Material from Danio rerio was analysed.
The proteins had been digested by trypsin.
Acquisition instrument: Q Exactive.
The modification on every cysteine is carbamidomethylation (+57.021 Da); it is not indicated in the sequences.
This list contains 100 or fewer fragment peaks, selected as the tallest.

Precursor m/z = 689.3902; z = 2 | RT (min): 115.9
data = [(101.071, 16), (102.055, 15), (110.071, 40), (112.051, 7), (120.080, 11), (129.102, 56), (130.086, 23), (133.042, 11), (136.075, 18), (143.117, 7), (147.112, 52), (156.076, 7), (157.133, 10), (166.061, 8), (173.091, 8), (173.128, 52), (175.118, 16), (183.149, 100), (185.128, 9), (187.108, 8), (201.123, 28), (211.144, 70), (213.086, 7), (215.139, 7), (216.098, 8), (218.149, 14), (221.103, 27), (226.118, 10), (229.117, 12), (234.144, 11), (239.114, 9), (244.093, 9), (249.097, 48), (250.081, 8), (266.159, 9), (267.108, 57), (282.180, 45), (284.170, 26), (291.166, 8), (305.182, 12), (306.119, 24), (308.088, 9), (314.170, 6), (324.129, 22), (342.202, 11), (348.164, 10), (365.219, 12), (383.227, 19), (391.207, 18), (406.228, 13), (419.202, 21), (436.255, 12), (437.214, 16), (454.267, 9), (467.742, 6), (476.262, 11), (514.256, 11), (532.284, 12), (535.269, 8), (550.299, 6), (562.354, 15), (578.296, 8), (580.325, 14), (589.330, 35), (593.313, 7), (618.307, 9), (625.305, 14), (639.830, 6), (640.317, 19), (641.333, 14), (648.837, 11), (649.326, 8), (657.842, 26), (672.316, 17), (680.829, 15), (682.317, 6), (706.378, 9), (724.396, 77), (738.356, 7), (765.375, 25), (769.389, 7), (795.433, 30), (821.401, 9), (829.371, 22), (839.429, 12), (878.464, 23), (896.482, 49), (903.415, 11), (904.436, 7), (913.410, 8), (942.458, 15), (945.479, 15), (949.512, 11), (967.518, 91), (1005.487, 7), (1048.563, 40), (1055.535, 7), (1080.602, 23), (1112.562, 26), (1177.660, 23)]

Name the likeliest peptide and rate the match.
TVPLATAPITEHK [99%]

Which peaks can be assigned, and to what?
E immonium (102.055), H immonium (110.071), y1-H2O (129.102), y1-NH3 (130.086), y1 (147.112), a2 (173.128), b2 (201.123), y2-H2O (266.159), internal-PLA (282.180), y2 (284.170), internal-PLAT (383.227), internal-PLATA (454.267), y4 (514.256), internal-PITEH (578.296), y11-H2O++ (580.325), y11++ (589.330), y6 (724.396), y7 (795.433), y8-H2O (878.464), y8 (896.482), y9-H2O (949.512), y9 (967.518), y10 (1080.602), y11 (1177.660)
Likely also present: EHGLIFM[Oxidation]ETSAK/2 at m/z 689.84, with y2 (218.149), b2 (267.108), y3 (305.182), b3 (324.129), y4 (406.228), b4 (437.214), y5 (535.269), b5 (550.299), y7 (829.371), y8 (942.458), y9 (1055.535), y10 (1112.562)